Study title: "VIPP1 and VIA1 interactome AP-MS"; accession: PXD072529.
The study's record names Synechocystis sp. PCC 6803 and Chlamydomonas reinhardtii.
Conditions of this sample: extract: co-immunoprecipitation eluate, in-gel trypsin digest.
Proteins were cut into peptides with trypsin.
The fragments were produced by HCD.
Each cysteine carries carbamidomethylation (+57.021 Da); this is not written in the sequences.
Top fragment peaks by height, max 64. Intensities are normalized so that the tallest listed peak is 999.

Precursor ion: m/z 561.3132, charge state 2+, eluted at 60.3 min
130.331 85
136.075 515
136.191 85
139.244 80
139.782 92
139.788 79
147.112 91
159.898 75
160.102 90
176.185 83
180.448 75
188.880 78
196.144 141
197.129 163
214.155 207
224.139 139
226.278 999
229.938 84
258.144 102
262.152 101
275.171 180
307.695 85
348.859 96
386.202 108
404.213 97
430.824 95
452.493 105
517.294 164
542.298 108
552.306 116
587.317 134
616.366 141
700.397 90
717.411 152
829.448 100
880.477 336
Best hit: QLYTVLEQK
Estimated confidence: 99%
Elemental formula: C51H84N12O16 | Mass error: -0.9 ppm | Intensity explained: 49% | Backbone bonds with an ion: 7 of 8 | Source protein: PSP proline-rich domain-containing protein (CHLRE_12g514450v5, A0A2K3D3M7) | Residues: 532-540 | Taxon: Chlamydomonas reinhardtii | Measured neutral mass: 1120.612 Da | Residues whose order the peaks leave open: Q1-L2
Peak assignments:
147.112	y1
275.171	y2
404.213	y3
517.294	y4
616.366	y5
717.411	y6
880.477	y7
258.144	y2-NH3
386.202	y3-H2O
224.139	b2-H2O
587.317	b5-H2O
700.397	b6-H2O
829.448	b7-H2O
214.155	a2
552.306	precursor-H2O++
136.075	Y immonium